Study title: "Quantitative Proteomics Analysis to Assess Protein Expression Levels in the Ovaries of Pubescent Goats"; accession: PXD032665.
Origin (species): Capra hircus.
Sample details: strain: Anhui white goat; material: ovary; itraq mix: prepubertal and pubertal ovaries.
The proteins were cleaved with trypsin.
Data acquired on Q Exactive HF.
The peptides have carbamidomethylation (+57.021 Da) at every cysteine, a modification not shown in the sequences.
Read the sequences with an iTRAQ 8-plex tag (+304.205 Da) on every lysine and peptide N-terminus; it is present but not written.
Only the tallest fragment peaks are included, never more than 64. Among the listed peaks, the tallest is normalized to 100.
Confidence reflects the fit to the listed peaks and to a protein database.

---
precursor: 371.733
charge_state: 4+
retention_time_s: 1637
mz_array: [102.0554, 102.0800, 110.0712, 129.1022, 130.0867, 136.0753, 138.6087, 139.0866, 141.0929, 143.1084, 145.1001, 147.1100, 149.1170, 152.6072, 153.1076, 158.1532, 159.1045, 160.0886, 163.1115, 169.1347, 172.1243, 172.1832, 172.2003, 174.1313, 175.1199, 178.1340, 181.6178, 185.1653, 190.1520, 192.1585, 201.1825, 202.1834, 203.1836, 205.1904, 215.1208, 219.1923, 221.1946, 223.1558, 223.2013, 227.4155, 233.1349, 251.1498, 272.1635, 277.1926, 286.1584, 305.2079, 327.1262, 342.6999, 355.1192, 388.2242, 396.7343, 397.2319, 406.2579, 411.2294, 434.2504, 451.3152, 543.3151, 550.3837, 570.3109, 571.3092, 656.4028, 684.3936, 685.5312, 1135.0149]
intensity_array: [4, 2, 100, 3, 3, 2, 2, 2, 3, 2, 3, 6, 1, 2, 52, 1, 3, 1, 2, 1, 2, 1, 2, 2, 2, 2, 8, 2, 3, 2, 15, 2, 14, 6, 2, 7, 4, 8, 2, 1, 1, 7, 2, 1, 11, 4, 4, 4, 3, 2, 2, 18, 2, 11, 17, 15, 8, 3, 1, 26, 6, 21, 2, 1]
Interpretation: EHLHIVK (99%)
Molecular formula: C54[13C]14H114N18[15N]2O16
Theoretical neutral mass: 1482.9132 Da
Matched intensity: 54%
Bonds covered: 6 of 6
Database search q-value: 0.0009
Assignments: immonium E = 102.06, immonium H = 110.07, HL-CO internal = 223.16, HL internal = 251.15, b2++ = 286.16, y5+++ = 305.21, b3++ = 342.70, a1 = 406.26, b4++ = 411.23, b1 = 434.25, y1 = 451.32, a2 = 543.32, y2 = 550.38, b2 = 571.31, a3 = 656.40, b3 = 684.39